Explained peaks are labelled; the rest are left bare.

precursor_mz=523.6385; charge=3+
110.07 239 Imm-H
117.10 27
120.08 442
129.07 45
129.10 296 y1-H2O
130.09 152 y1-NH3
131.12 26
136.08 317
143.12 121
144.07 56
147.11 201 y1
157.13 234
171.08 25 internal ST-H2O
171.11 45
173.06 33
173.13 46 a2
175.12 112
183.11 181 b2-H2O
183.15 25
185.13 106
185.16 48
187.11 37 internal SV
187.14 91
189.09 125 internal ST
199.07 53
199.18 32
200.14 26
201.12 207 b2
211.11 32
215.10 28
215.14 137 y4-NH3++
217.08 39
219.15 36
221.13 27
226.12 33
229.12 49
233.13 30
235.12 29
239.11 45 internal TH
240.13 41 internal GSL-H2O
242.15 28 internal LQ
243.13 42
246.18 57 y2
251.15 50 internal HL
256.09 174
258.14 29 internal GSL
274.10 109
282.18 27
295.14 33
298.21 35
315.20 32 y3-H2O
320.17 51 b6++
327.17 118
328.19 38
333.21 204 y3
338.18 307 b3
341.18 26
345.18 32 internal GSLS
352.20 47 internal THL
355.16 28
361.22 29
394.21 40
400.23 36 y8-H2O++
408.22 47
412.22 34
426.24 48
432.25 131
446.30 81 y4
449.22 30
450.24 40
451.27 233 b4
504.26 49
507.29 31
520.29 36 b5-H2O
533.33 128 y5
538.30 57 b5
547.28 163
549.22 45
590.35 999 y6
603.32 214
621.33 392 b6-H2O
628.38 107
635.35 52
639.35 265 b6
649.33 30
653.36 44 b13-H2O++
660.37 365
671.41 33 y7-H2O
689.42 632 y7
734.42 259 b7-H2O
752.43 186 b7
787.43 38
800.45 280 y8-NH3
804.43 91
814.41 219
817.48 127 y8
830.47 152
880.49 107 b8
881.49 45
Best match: VTHLSTLQVGSLSVK, near certain, 99%
Precursor mass error: +0.2 ppm; Share of listed intensity explained: 58%; Order taken from the database: V1-T2

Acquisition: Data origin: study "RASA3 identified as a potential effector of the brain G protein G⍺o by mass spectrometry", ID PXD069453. Origin (species): Mus musculus. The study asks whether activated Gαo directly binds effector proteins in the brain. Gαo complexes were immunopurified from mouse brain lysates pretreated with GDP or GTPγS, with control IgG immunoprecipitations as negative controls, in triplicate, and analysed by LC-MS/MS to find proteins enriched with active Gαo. Conditions of this sample: material: whole brain lysate immunoprecipitate; treatment: control IgG IP; extract: gel plug in-gel tryptic digest. The proteins had been digested by trypsin. Spectra were acquired on Q Exactive Plus.